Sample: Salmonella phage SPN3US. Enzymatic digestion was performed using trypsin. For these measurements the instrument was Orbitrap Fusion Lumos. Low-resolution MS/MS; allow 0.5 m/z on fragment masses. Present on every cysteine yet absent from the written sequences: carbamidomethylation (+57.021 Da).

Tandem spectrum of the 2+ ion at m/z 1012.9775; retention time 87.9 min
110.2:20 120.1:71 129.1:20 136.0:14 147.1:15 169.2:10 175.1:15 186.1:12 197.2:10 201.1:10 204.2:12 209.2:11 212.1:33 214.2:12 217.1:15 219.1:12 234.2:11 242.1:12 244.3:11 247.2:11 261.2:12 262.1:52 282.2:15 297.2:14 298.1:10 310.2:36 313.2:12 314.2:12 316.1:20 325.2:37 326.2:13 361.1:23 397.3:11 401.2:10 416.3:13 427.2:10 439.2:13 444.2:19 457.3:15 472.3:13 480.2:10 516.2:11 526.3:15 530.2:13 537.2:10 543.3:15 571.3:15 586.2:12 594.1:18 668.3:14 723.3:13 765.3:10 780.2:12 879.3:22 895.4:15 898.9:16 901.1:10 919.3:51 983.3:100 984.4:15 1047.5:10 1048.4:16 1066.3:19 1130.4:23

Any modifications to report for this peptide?
Modified: yes (cyclisation to pyroglutamate on the N-terminus and oxidation on M14).

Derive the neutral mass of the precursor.
The neutral mass is 2023.940 Da, from (m/z − 1.00728) × 2.

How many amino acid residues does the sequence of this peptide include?
It has 17 residues.

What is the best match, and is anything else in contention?
[Gln->pyro-Glu]-QVVFNPNLFPYENM[Oxidation]EGK
Assignment confidence: very strong

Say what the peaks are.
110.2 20 n/a
120.1 71 imm. F
129.1 20 y1-H2O+
136.0 14 imm. Y
147.1 15 y1+
169.2 10 n/a
175.1 15 n/a
186.1 12 y2-H2O+
197.2 10 n/a
201.1 10 n/a
204.2 12 y2+
209.2 11 n/a
212.1 33 n/a
214.2 12 n/a
217.1 15 n/a
219.1 12 n/a
234.2 11 n/a
242.1 12 n/a
244.3 11 n/a
247.2 11 n/a
261.2 12 n/a
262.1 52 n/a
282.2 15 a3+
297.2 14 n/a
298.1 10 n/a
310.2 36 b3+
313.2 12 n/a
314.2 12 n/a
316.1 20 y3-NH3+
325.2 37 n/a
326.2 13 n/a
361.1 23 n/a
397.3 11 n/a
401.2 10 n/a
416.3 13 n/a
427.2 10 n/a
439.2 13 b4-H2O+
444.2 19 n/a
457.3 15 b4+
472.3 13 n/a
480.2 10 y4+
516.2 11 n/a
526.3 15 n/a
530.2 13 n/a
537.2 10 n/a
543.3 15 a5+
571.3 15 b5+
586.2 12 n/a
594.1 18 y5+
668.3 14 b6+
723.3 13 y6+
765.3 10 b7-NH3+
780.2 12 n/a
879.3 22 n/a
895.4 15 b8+
898.9 16 n/a
901.1 10 n/a
919.3 51 n/a
983.3 100 y8+
984.4 15 y8+ M+1
1047.5 10 n/a
1048.4 16 n/a
1066.3 19 n/a
1130.4 23 y9+